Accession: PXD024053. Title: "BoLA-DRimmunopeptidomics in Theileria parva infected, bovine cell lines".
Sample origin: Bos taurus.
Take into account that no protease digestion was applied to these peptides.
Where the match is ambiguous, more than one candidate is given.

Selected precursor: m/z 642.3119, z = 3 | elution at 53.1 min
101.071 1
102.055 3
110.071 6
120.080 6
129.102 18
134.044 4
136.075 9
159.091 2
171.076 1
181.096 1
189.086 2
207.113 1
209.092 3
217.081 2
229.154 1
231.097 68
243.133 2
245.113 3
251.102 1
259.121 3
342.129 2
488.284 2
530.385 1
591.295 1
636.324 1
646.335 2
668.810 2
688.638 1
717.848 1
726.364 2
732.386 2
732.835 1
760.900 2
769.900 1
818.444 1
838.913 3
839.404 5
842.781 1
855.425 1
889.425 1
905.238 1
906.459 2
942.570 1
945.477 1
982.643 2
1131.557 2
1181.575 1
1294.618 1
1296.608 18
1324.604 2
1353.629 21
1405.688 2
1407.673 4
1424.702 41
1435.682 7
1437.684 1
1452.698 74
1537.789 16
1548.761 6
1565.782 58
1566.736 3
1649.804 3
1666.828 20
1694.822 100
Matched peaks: 101.071 imm(Q), 102.055 imm(E), 120.080 imm(F), 134.044 y(1), 136.075 imm(Y), 159.091 imm(W), 231.097 y(2), 243.133 internal-LE, 342.129 y(3)-H2O, 591.295 b(9)^2, 668.810 b(11)-NH3^2, 717.848 b(12)-H2O^2, 838.913 b(14)-H2O^2, 839.404 b(14)-NH3^2, 889.425 b(7)-NH3, 906.459 b(7), 1181.575 b(9), 1296.608 b(10), 1353.629 b(11), 1424.702 a(12), 1435.682 b(12)-NH3, 1452.698 b(12), 1537.789 a(13), 1548.761 b(13)-NH3, 1565.782 b(13), 1666.828 a(14), 1694.822 b(14)
Candidates:
1) KGSQYWRFQDGVLEPD (prob. 99%)
Elemental formula: C87H125N23O27 | Monoisotopic mass: 1923.9115 Da | Precursor mass error: +1.2 ppm | Explained intensity: 85% | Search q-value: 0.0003 | Species: Bos taurus | Observed mass: 1923.914 Da | Residues whose order the peaks leave open: K1-R7, F8-Q9